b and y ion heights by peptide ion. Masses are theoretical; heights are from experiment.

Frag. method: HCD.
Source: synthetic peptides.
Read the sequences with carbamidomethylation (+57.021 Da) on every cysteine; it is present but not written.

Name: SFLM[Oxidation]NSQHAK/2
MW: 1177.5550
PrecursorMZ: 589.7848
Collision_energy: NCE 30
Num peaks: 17
147.113 32 y1
218.150 28 y2
235.108 100 b2
348.192 28 b3
355.209 27 y3
416.193 24 y7^2
472.735 80 y8^2
481.213 3 b8^2
483.267 3 y4
495.227 4 b4
546.269 15 y9^2
570.299 21 y5
684.342 75 y6
831.378 70 y7
944.462 53 y8
961.420 8 b8
1032.457 8 b9

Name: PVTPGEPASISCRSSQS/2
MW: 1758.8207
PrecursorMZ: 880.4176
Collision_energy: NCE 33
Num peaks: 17
197.128 50 b2
298.176 40 b3
564.274 4 y5
581.293 8 b6
590.275 20 y11^2
724.304 4 y6
731.833 28 y14^2
782.357 13 y15^2
811.336 25 y7
924.420 8 y8
1011.452 17 y9
1082.490 9 y10
1179.542 100 y11
1308.585 7 y12
1365.606 14 y13
1462.659 59 y14
1563.707 8 y15

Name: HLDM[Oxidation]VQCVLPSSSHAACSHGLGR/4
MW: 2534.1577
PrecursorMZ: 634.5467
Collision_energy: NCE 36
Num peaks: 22
175.119 16 y1
251.150 5 b2
366.177 7 b3
370.673 17 b6^2
402.246 17 y4
450.689 18 b7^2
475.221 16 y14^3
513.213 25 b4
533.254 28 y10^2
612.281 25 b5
620.286 9 y12^2
626.337 5 y6
663.802 19 y13^2
712.328 100 y14^2
740.340 28 b6
768.870 16 y15^2
786.368 23 y7
857.405 39 y8
900.370 22 b7
928.442 49 y9
999.439 8 b8
1065.501 14 y10

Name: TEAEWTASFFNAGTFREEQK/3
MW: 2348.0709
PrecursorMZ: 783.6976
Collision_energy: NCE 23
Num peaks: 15
147.113 8 y1
231.098 100 b2
302.135 38 b3
431.177 48 b4
617.257 22 b5
663.826 23 y11^2
689.358 22 y5
718.304 7 b6
737.360 16 y12^2
780.876 37 y13^2
816.394 46 y14^2
866.918 96 y15^2
959.958 64 y16^2
1024.479 34 y17^2
1059.998 75 y18^2

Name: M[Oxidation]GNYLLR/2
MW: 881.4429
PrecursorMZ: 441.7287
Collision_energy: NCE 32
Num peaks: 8
175.119 100 y1
205.064 21 b2
288.203 62 y2
319.107 8 b3
401.287 40 y3
564.350 53 y4
678.393 29 y5
735.415 39 y6

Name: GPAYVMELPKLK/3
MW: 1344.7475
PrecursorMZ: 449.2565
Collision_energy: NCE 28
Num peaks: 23
147.113 7 y1
155.081 54 b2
226.119 26 b3
243.176 17 y4^2
260.197 9 y2
299.718 7 y5^2
364.239 1 y6^2
388.292 5 y3
389.182 7 b4
429.760 18 y7^2
479.294 29 y8^2
485.345 100 y4
488.250 14 b5
560.825 27 y9^2
596.344 38 y10^2
598.429 27 y5
619.291 10 b6
644.870 1 y11^2
727.471 48 y6
748.333 12 b7
858.512 73 y7
861.417 1 b8
957.580 25 y8

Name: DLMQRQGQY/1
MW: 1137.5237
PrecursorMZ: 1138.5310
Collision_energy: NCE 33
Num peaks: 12
229.118 17 b2
360.159 11 b3
488.217 7 b4
495.220 6 y4
644.318 33 b5
651.321 8 y5
772.377 7 b6
779.379 6 y6
829.398 7 b7
910.420 4 y7
957.457 14 b8
1023.504 100 y8

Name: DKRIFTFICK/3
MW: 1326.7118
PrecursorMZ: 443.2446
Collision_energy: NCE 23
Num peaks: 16
147.113 100 y1
284.152 19 y4^2
307.143 30 y2
330.695 35 b5^2
334.675 9 y5^2
381.219 30 b6^2
420.228 64 y3
454.753 31 b7^2
511.295 18 b8^2
513.314 14 b4
542.802 42 y8^2
567.296 73 y4
591.310 16 b9^2
606.850 12 y9^2
660.383 14 b5
668.344 49 y5

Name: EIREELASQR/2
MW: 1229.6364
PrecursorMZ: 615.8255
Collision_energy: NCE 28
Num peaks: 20
175.119 10 y1
243.134 1 b2
303.178 1 y2
385.706 1 b6^2
390.210 4 y3
399.235 3 b3
421.224 1 b7^2
461.247 4 y4
464.740 1 b8^2
494.762 3 y8^2
528.278 2 b4
551.304 100 y9^2
574.331 8 y5
657.320 6 b5
703.373 4 y6
770.404 3 b6
832.416 5 y7
841.441 5 b7
928.473 3 b8
1056.532 5 b9

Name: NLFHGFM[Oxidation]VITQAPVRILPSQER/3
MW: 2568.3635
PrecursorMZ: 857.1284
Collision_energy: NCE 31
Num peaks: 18
175.119 31 y1
228.134 66 b2
375.203 40 b3
512.262 47 b4
569.283 18 b5
597.851 6 y10^2
616.305 11 y5
688.345 16 b12^2
716.352 11 b6
729.389 5 y6
747.923 16 y13^2
804.465 18 y14^2
853.999 18 y15^2
927.517 12 y16^2
998.574 100 y8
1001.051 16 y17^2
1029.562 60 y18^2
1098.091 18 y19^2

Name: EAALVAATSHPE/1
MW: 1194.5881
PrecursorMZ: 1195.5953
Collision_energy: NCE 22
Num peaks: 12
245.113 4 y2
382.172 17 y3
385.208 3 b4
469.204 9 y4
570.252 11 y5
626.351 4 b7
641.289 9 y6
712.326 9 y7
727.398 8 b8
814.430 8 b9
951.489 100 b10
1066.553 4 y11

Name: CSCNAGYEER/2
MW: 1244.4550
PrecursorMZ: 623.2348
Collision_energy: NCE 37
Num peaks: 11
175.119 50 y1
248.070 24 b2
304.162 27 y2
408.101 12 b3
433.204 26 y3
596.267 29 y4
653.289 100 y5
724.326 57 y6
838.369 60 y7
998.400 60 y8
1085.432 25 y9

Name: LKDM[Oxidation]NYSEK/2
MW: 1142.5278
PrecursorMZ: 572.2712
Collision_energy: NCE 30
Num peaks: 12
147.113 30 y1
242.186 22 b2
276.155 11 y2
357.213 4 b3
363.187 18 y3
504.249 3 b4
515.729 67 y8^2
526.251 4 y4
640.294 4 y5
787.329 5 y6
902.356 100 y7
997.430 5 b8